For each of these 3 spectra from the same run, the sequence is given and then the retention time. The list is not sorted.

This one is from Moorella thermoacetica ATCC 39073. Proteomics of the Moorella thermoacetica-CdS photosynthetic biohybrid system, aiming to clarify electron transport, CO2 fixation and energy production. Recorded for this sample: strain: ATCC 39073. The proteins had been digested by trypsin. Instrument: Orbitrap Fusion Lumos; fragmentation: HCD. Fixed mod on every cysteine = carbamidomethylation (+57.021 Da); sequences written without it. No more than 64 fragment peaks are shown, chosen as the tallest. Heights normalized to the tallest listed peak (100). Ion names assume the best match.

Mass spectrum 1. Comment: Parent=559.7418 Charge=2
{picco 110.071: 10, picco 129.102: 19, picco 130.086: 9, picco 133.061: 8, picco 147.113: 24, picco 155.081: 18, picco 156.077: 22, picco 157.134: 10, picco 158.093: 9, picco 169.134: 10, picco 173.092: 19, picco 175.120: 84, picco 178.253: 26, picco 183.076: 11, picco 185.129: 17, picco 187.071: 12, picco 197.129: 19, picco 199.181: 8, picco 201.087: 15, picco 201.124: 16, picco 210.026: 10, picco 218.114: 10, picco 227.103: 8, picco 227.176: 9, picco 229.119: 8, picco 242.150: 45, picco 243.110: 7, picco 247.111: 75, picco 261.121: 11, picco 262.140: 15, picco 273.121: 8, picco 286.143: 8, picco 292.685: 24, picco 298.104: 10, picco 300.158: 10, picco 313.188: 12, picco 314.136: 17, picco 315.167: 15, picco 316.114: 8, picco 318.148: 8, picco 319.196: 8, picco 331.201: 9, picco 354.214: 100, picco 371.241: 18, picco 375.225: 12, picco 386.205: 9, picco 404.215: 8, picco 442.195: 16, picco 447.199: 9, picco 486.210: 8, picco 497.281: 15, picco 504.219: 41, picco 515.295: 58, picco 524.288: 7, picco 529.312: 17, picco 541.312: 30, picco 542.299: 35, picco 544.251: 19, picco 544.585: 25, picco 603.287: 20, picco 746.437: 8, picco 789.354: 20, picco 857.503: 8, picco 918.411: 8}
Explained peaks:
y1 +H 156.077
y4 +SGF 447.199
y5 +G 504.219
y6 +V 603.287
y8 +GE 789.354
b2 +EA 201.087
y5-18 486.210
b2-18 183.076
a2 173.092
immonium H 110.071
Best candidate: EAEGEVGSGFH
Probability: 99%
RT: 25.7 min

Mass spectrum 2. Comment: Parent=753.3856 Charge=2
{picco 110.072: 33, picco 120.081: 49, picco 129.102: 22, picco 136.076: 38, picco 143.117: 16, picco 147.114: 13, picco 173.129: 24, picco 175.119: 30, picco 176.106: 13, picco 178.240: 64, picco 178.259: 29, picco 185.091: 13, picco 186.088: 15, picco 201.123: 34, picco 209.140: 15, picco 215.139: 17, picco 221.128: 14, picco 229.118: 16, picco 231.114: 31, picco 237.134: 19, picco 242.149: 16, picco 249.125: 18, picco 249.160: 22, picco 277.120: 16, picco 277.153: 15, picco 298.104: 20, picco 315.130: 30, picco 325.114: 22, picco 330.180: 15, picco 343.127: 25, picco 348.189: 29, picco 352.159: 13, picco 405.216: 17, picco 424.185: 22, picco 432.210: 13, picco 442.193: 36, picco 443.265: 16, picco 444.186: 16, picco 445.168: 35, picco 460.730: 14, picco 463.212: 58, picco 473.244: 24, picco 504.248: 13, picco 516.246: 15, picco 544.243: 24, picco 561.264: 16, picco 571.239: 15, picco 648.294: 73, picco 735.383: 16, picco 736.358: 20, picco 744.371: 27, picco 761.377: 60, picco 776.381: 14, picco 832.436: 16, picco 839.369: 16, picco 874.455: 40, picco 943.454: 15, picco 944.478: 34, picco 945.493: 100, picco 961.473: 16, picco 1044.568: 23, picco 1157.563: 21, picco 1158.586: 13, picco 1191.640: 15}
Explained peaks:
y1 +K 147.114
y4 +GSG 348.189
y5 +N[+0.9840] 463.212
y7 +GQ 648.294
y8 +L 761.377
y9 +I 874.455
y10 +A 945.493
y11 +V 1044.568
y12 +F 1191.640
b2 +QG 186.088
b3 +E 315.130
b5 +FV 561.264
b11 1158.586
y1-18 129.102
y4-18 330.180
b3-17 298.104
b4-18 444.186
b4-17 445.168
b5-17 544.243
precursor-18(2+) 744.371
internal EF-28 249.125
internal EF 277.120
immonium F 120.081
Best candidate: QGEFVAILGQN[+0.9840]GSGK
Probability: 98%
RT: 72.4 min

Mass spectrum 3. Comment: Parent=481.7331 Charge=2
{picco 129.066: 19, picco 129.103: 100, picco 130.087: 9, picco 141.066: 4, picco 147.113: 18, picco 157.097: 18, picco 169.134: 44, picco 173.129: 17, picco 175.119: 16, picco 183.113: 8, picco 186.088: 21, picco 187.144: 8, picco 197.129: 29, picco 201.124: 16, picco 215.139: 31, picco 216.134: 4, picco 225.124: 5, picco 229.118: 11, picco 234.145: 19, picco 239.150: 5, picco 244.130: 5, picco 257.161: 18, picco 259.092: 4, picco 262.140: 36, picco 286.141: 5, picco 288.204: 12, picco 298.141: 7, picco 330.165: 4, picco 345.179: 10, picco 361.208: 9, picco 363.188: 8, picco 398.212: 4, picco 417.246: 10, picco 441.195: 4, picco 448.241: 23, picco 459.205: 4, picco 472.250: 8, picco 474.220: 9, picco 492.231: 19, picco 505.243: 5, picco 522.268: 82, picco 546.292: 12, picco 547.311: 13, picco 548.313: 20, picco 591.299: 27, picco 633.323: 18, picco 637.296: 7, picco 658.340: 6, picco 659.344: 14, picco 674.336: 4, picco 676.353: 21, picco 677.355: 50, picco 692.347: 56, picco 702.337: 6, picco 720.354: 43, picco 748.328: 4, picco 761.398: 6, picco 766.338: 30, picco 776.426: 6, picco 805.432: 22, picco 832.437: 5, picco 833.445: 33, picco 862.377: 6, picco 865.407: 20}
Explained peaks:
y1 +R 175.119
y4 +PYS 522.268
y5 +D 637.296
y6 +E 766.338
y7 +V 865.407
b2 +PV 197.129
b4 +ED 441.195
y4-17 505.243
y6-18 748.328
a2 169.134
Best candidate: PVEDPYSR
Probability: 99%
RT: 22.4 min